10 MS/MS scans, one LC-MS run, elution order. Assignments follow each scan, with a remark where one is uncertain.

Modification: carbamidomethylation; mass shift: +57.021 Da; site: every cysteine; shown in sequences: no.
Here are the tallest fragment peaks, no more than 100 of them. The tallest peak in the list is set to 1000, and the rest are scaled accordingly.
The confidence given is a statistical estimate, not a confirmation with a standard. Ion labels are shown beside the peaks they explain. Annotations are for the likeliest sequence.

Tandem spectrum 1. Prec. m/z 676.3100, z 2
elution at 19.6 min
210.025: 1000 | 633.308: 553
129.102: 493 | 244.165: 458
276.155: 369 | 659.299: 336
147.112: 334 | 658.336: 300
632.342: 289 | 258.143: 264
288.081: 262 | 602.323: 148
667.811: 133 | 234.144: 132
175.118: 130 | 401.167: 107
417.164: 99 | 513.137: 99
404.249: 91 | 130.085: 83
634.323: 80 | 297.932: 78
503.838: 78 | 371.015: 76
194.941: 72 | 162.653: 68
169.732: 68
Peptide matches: no reliable match

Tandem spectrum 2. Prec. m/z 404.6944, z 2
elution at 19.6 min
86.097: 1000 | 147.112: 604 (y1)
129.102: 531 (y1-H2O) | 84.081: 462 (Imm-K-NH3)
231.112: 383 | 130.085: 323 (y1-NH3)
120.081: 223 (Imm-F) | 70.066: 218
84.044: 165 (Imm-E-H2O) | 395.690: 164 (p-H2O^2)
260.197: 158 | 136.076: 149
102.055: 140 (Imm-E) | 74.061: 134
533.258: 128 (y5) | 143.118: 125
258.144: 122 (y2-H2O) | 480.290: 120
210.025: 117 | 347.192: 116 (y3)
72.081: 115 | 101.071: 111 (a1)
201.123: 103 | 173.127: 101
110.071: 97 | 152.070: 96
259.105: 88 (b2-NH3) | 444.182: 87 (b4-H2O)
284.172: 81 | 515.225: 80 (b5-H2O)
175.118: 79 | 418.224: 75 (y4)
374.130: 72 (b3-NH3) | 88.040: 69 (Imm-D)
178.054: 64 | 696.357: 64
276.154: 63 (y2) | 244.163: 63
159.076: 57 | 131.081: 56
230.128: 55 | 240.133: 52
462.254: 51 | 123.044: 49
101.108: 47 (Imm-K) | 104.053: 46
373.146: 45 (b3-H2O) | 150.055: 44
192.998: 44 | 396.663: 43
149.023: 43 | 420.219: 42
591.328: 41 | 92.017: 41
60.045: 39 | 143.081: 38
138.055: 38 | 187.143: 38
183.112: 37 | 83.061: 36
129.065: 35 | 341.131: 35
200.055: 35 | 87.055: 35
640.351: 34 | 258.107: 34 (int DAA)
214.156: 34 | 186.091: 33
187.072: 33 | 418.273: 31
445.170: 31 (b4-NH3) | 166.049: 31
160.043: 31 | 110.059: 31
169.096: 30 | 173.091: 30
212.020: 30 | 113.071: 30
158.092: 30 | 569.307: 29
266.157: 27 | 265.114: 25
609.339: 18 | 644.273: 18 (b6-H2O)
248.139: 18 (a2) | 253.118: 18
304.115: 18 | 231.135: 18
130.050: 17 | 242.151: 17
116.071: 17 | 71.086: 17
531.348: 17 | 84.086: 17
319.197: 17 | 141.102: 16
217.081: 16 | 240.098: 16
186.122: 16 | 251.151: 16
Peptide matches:
  QFDAAEK, probability 90%
Monoisotopic mass: 807.3763 Da | Cleavages seen: 5 of 6

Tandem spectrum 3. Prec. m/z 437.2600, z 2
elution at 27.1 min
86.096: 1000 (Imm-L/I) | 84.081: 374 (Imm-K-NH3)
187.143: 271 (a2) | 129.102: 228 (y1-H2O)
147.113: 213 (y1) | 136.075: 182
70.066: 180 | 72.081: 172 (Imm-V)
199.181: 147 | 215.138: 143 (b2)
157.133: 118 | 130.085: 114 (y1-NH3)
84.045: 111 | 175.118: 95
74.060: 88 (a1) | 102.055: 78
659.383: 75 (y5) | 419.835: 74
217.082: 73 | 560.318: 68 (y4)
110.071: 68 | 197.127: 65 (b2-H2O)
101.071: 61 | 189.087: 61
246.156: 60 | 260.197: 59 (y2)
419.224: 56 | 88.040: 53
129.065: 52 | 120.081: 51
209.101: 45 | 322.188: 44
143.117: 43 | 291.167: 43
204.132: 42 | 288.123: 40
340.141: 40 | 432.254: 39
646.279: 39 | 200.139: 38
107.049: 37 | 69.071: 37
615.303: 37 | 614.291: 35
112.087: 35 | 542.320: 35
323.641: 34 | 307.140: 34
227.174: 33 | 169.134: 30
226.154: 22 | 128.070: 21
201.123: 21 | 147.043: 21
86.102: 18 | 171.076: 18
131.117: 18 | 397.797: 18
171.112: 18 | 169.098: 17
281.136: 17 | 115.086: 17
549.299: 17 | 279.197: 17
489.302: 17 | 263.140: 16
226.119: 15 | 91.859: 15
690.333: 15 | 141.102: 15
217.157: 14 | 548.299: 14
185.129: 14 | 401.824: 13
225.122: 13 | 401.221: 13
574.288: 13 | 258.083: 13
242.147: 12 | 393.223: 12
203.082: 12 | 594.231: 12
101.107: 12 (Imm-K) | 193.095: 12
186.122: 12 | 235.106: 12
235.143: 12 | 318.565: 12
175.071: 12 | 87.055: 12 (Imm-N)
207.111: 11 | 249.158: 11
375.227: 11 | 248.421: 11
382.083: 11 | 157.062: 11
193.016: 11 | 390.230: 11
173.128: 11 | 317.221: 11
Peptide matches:
  TLVWNIK, probability 50%
  another sequence or form, probability 50%

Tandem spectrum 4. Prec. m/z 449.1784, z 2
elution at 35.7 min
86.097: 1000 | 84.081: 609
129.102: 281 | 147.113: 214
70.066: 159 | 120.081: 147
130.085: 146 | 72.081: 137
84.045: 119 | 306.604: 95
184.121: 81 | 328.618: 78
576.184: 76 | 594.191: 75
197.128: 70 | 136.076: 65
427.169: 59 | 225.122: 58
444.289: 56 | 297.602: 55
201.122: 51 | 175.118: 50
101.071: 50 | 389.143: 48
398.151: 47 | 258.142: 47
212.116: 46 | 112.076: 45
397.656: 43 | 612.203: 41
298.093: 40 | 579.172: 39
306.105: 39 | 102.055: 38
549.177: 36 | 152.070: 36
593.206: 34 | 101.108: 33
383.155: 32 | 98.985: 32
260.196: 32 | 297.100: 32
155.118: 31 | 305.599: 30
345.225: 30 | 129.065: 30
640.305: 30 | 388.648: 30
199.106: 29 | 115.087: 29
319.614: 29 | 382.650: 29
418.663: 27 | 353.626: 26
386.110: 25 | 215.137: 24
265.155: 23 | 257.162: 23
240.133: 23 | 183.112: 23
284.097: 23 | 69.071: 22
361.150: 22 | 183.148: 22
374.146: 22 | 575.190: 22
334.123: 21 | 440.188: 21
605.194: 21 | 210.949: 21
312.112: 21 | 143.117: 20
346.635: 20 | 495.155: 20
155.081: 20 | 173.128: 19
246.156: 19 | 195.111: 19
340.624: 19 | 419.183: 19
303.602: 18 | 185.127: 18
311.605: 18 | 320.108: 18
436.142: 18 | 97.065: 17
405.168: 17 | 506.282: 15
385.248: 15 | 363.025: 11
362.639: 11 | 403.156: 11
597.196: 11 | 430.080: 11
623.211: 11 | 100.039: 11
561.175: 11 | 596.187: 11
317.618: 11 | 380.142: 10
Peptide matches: not identified

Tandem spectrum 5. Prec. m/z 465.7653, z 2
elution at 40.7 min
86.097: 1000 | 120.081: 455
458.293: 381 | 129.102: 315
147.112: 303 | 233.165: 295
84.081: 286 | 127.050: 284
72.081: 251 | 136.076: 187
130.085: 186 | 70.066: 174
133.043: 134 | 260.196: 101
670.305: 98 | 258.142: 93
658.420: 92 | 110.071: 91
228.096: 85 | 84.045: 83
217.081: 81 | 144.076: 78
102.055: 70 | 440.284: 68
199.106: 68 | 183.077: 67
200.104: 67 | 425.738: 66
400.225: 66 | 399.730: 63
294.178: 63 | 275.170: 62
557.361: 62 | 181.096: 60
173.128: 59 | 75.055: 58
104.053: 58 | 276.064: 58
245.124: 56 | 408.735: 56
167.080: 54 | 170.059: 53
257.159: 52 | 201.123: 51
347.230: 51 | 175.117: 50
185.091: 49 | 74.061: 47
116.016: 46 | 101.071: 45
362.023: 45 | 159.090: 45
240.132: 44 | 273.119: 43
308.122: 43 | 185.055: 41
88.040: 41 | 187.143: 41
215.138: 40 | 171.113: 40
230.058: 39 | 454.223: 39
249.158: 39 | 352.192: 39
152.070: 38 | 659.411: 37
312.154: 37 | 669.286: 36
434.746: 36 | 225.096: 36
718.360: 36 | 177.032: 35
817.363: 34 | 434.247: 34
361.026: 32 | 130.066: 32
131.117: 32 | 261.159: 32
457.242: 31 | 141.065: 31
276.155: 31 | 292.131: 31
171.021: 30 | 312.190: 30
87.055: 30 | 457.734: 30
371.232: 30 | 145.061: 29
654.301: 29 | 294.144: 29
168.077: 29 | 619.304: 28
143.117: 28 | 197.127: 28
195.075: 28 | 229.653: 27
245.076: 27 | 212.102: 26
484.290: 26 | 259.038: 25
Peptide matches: not identified

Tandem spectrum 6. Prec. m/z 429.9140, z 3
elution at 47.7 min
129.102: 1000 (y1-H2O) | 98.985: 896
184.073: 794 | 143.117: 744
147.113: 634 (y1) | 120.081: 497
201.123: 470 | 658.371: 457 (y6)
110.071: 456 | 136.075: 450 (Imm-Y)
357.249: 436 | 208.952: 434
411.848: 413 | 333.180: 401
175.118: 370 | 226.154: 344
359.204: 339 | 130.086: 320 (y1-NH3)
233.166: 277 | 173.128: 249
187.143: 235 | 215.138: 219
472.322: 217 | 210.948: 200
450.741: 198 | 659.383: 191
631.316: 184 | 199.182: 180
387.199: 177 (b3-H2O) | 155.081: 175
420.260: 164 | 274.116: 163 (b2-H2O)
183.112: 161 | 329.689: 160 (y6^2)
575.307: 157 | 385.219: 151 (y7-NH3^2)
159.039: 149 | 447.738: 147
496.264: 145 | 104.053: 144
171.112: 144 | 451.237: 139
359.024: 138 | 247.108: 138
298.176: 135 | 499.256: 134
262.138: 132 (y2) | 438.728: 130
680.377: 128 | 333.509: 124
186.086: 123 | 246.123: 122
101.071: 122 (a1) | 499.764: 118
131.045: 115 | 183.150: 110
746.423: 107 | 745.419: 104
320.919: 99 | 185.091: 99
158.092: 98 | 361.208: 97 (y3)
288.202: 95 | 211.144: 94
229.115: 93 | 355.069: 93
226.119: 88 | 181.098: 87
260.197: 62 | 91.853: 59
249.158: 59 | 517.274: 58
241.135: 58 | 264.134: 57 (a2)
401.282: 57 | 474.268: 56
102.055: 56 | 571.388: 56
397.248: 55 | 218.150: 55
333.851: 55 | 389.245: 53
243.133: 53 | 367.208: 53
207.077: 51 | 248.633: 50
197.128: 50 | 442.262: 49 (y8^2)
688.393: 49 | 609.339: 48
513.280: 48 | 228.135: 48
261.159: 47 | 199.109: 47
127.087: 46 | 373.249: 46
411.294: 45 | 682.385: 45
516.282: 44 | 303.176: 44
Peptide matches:
  QYLPKPTVVDK, probability 80%
  another sequence or form, probability 20%

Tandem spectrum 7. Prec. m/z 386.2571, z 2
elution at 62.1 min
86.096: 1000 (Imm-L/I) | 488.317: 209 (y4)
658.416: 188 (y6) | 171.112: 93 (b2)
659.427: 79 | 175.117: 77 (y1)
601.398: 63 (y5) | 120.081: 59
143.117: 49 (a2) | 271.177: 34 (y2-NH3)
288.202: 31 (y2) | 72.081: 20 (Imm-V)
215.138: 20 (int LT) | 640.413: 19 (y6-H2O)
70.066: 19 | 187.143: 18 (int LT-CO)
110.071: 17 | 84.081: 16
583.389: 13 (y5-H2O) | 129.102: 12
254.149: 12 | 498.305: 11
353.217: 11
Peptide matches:
  LGLTVIR, probability 85%
  another sequence or form, probability 15%
Monoisotopic mass: 770.5014 Da | Cleavages seen: 5 of 6

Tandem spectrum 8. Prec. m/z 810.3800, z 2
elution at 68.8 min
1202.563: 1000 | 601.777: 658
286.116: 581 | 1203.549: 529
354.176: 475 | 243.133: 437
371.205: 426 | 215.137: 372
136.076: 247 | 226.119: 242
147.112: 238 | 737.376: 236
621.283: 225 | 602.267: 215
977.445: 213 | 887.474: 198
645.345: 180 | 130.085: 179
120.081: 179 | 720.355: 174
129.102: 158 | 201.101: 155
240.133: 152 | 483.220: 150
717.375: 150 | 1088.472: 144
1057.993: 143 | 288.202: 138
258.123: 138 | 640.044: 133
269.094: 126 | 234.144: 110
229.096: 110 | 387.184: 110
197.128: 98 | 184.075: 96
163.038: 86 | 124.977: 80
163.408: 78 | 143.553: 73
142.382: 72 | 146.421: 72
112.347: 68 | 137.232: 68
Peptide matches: unidentified

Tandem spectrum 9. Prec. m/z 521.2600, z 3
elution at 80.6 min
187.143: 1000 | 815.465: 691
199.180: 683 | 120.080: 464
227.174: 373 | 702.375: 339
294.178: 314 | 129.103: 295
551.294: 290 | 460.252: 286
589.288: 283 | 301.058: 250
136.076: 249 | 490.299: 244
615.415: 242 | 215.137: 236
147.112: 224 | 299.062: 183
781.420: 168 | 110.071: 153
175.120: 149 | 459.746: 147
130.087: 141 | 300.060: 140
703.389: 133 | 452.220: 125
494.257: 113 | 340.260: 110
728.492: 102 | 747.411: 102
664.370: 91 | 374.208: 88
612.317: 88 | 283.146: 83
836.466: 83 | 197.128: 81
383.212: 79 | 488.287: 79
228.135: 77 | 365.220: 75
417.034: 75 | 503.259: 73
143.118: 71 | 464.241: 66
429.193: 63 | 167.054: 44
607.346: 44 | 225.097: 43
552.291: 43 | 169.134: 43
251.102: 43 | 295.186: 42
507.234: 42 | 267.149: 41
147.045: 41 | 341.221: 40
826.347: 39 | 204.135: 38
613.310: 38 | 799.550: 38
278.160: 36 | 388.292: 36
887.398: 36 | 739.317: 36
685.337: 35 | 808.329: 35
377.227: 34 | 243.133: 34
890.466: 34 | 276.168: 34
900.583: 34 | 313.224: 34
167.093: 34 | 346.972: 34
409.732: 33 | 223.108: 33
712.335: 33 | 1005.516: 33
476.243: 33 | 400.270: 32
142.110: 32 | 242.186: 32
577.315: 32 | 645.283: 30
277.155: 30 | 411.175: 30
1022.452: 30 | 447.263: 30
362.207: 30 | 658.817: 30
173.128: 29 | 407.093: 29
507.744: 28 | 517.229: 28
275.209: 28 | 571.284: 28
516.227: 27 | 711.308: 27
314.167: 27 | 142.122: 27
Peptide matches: none found

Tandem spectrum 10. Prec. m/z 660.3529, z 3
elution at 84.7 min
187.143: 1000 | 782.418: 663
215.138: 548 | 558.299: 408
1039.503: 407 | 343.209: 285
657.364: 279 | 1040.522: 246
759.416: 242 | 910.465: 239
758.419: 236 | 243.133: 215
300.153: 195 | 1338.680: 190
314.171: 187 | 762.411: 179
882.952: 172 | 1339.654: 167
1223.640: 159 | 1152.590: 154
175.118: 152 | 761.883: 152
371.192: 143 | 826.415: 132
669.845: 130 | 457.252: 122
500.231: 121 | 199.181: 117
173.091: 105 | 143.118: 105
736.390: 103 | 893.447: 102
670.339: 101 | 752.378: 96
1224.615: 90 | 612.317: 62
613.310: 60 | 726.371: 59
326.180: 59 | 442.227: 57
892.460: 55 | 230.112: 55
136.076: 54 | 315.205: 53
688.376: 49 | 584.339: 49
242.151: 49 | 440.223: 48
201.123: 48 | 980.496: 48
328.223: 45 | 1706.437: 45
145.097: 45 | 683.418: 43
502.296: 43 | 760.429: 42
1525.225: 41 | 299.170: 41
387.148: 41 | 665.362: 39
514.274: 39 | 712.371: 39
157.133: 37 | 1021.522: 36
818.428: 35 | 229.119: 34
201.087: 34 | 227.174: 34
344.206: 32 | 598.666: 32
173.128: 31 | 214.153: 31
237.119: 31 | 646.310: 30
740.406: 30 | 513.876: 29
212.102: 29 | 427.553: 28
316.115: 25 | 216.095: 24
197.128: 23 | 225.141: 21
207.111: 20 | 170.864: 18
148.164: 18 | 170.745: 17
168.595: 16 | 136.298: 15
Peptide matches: no peptide assigned

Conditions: Organism: Saccharomyces cerevisiae. Sample conditions: strain: S288c (ATCC 204508); material: tryptic digest of whole cells with spiked-in protein digests; spike-in mixture: sample 1. The proteins had been digested by trypsin. Tandem mass spectra were obtained on Q Exactive by means of HCD fragmentation.